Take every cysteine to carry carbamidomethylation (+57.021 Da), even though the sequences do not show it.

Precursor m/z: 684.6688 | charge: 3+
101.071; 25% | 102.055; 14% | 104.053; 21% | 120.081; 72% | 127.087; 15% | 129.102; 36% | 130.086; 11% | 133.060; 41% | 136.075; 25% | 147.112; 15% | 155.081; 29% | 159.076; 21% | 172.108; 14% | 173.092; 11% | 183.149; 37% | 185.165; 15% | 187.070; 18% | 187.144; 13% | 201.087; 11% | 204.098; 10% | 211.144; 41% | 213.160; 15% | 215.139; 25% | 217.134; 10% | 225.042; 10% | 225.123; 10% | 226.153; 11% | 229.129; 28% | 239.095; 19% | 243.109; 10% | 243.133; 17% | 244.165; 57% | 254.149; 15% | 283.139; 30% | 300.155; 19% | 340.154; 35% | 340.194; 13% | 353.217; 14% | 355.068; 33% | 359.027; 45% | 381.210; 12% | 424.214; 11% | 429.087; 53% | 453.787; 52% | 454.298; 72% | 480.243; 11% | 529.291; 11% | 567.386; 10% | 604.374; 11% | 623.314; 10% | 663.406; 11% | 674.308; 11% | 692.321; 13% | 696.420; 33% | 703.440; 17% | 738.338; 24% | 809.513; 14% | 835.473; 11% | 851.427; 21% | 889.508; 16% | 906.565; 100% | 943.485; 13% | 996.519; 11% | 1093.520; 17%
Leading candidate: DAMGCVVLINQLDQAYNK, 90%
Chemical formula: C87H142N24O29S2; Monoisotopic mass: 2050.9816 Da; Precursor error: +1.4 ppm; Stretches of unproven order: D1-A2, M3-I9, N10-Q11, Q14-A15, Y16-N17
Fragment assignments: y1 = 147.11, y3 = 424.21, y5 = 623.31, y6 = 738.34, y7 = 851.43, y9 = 1093.52, b2 = 187.07, y1-H2O = 129.10, y1-NH3 = 130.09, y3-NH3²⁺ = 204.10, a2 = 159.08, imm Q = 101.07, imm M = 104.05, imm Y = 136.08
Likely co-fragmented peptide: ITGTEFGVGPGQPIEIPLPK [z=3] - b2 = 215.14, y2 = 244.17, y4 = 454.30, y5 = 567.39, y7 = 809.51, y8 = 906.57

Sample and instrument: Taxon: Marchantia polymorpha. Conditions of this sample: run type: fraction series; material: thallus with rhizoids; pooled conditions: Tak-1, Tak-2, Mpfer-1, Mpmri-1; extract: strong cation exchange fractionation; fraction: SCX fraction 6. Digestion protease: trypsin. The measurements used Q Exactive Plus as the mass spectrometer and HCD for fragmentation.